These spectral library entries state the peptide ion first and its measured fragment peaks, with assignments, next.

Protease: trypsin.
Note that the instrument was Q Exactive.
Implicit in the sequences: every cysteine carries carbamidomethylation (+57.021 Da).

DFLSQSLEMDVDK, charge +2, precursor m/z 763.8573
110.072 10
110.502 3
111.165 3
113.748 6
120.081 63 Imm-F
129.103 13 y1-H2O
129.653 4
130.065 5
130.087 7 y1-NH3
136.076 19
137.691 3
147.113 14 y1
148.568 4
151.297 3
159.092 5
173.129 4 int. LS-CO
175.087 4
175.119 7
187.108 5
200.139 4
201.123 18 int. LS
204.654 4
216.098 7 int. SQ
217.098 4
217.833 3
229.119 5
233.129 4
233.165 4 int. FL-CO
234.168 5
235.108 100 a2
239.209 4
244.129 4 y2-H2O
244.166 4
257.088 3
261.160 6 int. FL
262.140 13 y2
263.103 90 b2
301.834 4
304.343 14
348.422 4
352.117 3
361.208 6 y3
376.187 13 b3
458.224 4 y4-H2O
463.218 5 b4
476.236 8 y4
548.283 4
549.888 5
576.234 5
607.274 13 y5
734.349 5
736.317 5 y6
788.665 4
849.404 6 y7
851.367 4
936.434 21 y8
940.113 3
1014.972 4
1047.461 5 y9-NH3
1064.490 6 y9
1090.464 3
1099.224 3
1151.526 28 y10
1264.617 4 y11
Est. probability: 0.99

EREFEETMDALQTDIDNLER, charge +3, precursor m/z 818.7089
175.119 30 y1
219.749 17
246.917 20
321.021 16
322.055 18
395.339 20
509.444 16
531.290 26 y4
548.943 18
628.728 17
646.316 27 y5
649.393 19
681.666 20
689.219 17
691.307 23 b5
733.018 21
759.402 30 y6
820.348 33 b6
874.426 24 y7
875.427 27
903.385 26 b7-H2O
975.472 100 y8
1086.509 25 y9-NH3
1103.532 69 y9
1167.458 79 b9
1238.501 78 b10
1334.055 19
1351.580 18 b11
1392.366 19
1475.220 21
1689.279 20
2197.471 18
2282.879 18
Est. probability: 0.99

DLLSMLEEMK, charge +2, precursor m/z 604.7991
86.097 63 Imm-L/I
86.581 3
89.867 5
98.062 3
100.748 5
100.750 5
105.539 3
105.724 3
108.157 3
109.405 3
120.081 6
129.102 6 y1-H2O
129.409 3
135.390 4
147.113 5 y1
159.324 3
165.871 3
172.287 3
177.181 3
183.113 6
189.434 3
191.969 4
193.458 3
201.123 100 a2
202.199 4
211.756 4
229.118 49 b2
250.744 3
253.345 3
258.759 3
278.153 6 y2
291.168 6
300.602 3
342.202 3 b3
343.755 3
349.377 3
357.671 3
359.469 4
389.186 5 y3-H2O
403.066 3
407.196 5 y3
412.706 3
506.672 3
514.431 4
536.240 3 y4
649.325 4 y5
732.551 5
761.482 3
780.362 4 y6
867.393 22 y7
905.993 4
1086.052 3
1106.842 4
Est. probability: 0.99